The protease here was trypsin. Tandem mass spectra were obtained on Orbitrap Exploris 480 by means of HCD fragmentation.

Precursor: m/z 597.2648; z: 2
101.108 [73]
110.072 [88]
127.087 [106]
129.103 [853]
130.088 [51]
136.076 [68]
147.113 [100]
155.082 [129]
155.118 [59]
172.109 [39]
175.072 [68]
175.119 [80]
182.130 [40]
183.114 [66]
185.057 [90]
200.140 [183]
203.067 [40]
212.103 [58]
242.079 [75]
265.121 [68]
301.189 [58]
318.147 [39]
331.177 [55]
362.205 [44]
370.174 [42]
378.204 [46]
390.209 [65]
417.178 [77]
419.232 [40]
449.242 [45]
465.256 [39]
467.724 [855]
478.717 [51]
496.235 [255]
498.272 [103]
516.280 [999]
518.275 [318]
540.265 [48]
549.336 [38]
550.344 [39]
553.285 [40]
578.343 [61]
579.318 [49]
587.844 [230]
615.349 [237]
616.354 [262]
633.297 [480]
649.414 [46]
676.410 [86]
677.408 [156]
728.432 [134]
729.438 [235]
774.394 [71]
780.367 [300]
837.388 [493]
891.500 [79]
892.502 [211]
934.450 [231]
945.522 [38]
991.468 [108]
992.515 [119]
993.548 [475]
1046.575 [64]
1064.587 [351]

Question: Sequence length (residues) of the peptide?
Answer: 11 residues.

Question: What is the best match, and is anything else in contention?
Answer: DSGPGFDQNTR (0.99)

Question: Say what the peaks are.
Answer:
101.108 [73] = unknown
110.072 [88] = unknown
127.087 [106] = unknown
129.103 [853] = unknown
130.088 [51] = unknown
136.076 [68] = unknown
147.113 [100] = unknown
155.082 [129] = unknown
155.118 [59] = unknown
172.109 [39] = unknown
175.072 [68] = a2+
175.119 [80] = y1+
182.130 [40] = unknown
183.114 [66] = unknown
185.057 [90] = b2-H2O+
200.140 [183] = unknown
203.067 [40] = b2+
212.103 [58] = int GPG
242.079 [75] = b3-H2O+
265.121 [68] = unknown
301.189 [58] = unknown
318.147 [39] = unknown
331.177 [55] = unknown
362.205 [44] = unknown
370.174 [42] = unknown
378.204 [46] = unknown
390.209 [65] = y3+
417.178 [77] = int PGFD
419.232 [40] = unknown
449.242 [45] = unknown
465.256 [39] = unknown
467.724 [855] = y8++
478.717 [51] = unknown
496.235 [255] = y9++
498.272 [103] = unknown
516.280 [999] = unknown
518.275 [318] = y4+
540.265 [48] = unknown
549.336 [38] = unknown
550.344 [39] = unknown
553.285 [40] = unknown
578.343 [61] = unknown
579.318 [49] = unknown
587.844 [230] = unknown
615.349 [237] = unknown
616.354 [262] = unknown
633.297 [480] = y5+
649.414 [46] = unknown
676.410 [86] = unknown
677.408 [156] = unknown
728.432 [134] = unknown
729.438 [235] = unknown
774.394 [71] = unknown
780.367 [300] = y6+
837.388 [493] = y7+
891.500 [79] = unknown
892.502 [211] = unknown
934.450 [231] = y8+
945.522 [38] = unknown
991.468 [108] = y9+
992.515 [119] = unknown
993.548 [475] = unknown
1046.575 [64] = unknown
1064.587 [351] = unknown
Another precursor seems to contribute: KATYLVPGGGTK (2+), giving y1+ 147.113, b2+ 200.140, b3+ 301.189, y4+ 362.205, y6+ 516.280, y7+ 615.349, b6+ 676.410, y8+ 728.432, y9+ 891.500